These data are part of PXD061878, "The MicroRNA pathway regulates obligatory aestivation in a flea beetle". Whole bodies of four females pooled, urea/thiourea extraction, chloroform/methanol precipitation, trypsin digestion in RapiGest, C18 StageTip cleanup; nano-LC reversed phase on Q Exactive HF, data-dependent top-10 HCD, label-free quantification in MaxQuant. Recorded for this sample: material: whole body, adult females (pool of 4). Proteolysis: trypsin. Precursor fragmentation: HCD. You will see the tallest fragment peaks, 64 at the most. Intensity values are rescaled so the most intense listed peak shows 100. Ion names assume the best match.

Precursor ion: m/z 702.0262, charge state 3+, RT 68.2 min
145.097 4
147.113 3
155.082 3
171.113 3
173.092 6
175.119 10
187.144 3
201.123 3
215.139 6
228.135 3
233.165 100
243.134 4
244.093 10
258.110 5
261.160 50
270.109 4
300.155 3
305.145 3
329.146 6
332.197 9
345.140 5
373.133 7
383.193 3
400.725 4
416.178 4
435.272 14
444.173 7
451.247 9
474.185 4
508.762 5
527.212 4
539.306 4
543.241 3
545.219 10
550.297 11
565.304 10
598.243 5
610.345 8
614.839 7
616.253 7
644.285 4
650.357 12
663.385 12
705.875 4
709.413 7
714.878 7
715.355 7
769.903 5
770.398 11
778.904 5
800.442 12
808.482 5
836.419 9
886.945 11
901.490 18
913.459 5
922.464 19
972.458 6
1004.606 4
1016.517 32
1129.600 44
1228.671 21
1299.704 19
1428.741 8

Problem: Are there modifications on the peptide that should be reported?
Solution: Negative.

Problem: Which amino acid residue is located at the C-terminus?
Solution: Arginine, R.

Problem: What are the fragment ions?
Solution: y1 at 175.119 | y3 at 435.272 | y4 at 550.297 | y5 at 663.385 | y6 at 800.442 | y6++ at 400.725 | y7 at 901.490 | y7++ at 451.247 | y8 at 1016.517 | y8++ at 508.762 | y9 at 1129.600 | y9++ at 565.304 | y10 at 1228.671 | y10++ at 614.839 | y11 at 1299.704 | y11++ at 650.357 | y12 at 1428.741 | y12++ at 714.878 | y13++ at 778.904 | y14++ at 836.419 | y15++ at 886.945 | y16++ at 922.464 | b2 at 261.160 | b3 at 332.197 | y12-H2O++ at 705.875 | y13-H2O++ at 769.903 | y13-NH3++ at 770.398 | y16-H2O++ at 913.459 | a2 at 233.165 | int. AT-CO at 145.097 | int. AT-H2O at 155.082 | int. AV at 171.113 | int. AT at 173.092 | int. DQ at 244.093 | int. QE at 258.110 | int. EAV at 300.155 | int. QEA at 329.146 | int. TDQ at 345.140 | int. DQE at 373.133 | int. ATDQ at 416.178 | int. DQEA at 444.173 | int. TDQE at 474.185

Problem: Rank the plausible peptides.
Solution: FLATDQEAVIDTHLDFLR
Match confidence: 99%

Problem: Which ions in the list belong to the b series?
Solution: b2 and b3.

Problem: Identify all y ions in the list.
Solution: y1, y3, y4, y5, y6, y7, y8, y9, y10, y11, y12, y13, y14, y15 and y16.

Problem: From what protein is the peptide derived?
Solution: Hcy-binding domain-containing protein (PSYICH_LOCUS9505, A0A9P0CUK6), residues 62 to 79.

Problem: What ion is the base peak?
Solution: What appears at m/z 233.165 is a2, namely the first 2 residues (FL), charge 1+, minus CO.